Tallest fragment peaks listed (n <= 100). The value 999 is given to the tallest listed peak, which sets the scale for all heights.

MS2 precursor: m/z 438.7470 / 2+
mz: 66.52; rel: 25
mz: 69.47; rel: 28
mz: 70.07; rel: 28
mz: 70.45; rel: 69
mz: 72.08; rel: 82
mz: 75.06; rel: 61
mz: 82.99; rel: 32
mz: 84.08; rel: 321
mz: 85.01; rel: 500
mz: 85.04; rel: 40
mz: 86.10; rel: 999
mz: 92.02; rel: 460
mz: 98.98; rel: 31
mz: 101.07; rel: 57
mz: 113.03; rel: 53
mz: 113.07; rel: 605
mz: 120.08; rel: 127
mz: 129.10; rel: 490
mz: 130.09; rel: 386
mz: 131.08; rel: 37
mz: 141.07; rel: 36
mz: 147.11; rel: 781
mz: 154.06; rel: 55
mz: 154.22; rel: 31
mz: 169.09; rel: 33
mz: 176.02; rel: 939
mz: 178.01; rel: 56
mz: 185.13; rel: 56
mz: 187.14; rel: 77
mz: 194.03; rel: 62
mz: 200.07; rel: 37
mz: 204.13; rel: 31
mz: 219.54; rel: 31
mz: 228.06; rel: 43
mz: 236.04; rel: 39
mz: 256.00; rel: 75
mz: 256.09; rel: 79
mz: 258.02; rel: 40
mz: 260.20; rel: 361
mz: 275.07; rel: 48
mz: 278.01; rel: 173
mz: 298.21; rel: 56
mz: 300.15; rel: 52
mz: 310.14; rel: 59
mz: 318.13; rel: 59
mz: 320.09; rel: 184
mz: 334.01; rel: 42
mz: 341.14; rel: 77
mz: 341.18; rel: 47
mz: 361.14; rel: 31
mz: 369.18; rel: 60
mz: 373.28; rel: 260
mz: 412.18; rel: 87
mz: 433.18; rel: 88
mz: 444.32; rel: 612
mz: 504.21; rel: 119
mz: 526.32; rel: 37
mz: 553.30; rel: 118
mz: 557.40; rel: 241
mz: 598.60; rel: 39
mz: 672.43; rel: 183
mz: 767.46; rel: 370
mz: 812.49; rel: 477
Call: [Carbamidomethyl]-M[Oxidation]DIALLK
Chance of being right: 0.90
PTMs: carbamidomethylation on the N-terminus and oxidation on M1 | Chemical formula: C38H69N9O12S | Calculated mass: 875.4786 Da | Cleavages seen: 6 of 6 | Measured neutral mass: 875.479 Da | Order not shown by the fragments: none
Matched peaks: 147.11 is y1+, 260.20 is y2+, 373.28 is y3+, 444.32 is y4+, 557.40 is y5+, 672.43 is y6+, 320.09 is b2+, 433.18 is b3+, 504.21 is b4+, 129.10 is y1-H2O+, 130.09 is y1-NH3+, 256.09 is b2-CH4SO+, 369.18 is b3-CH4SO+, 553.30 is b5-CH4SO+, 298.21 is int. IAL, 300.15 is int. DIA, 84.08 is imm K-NH3, 86.10 is imm L/I

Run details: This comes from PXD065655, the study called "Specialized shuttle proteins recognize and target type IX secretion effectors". The sample was obtained from Flavobacterium johnsoniae. Sample conditions: strain: CJ1827 (streptomycin-resistant derivative of ATCC 17061); material: cell lysate; medium: Casitone Yeast Extract (CYE); extract: anti-GFP co-immunoprecipitation after DSSO cross-linking. The digest was prepared with trypsin. What were the spectra measured on? Q Exactive Plus. Fragments with a clear isotope pattern were recalculated as singly charged ions.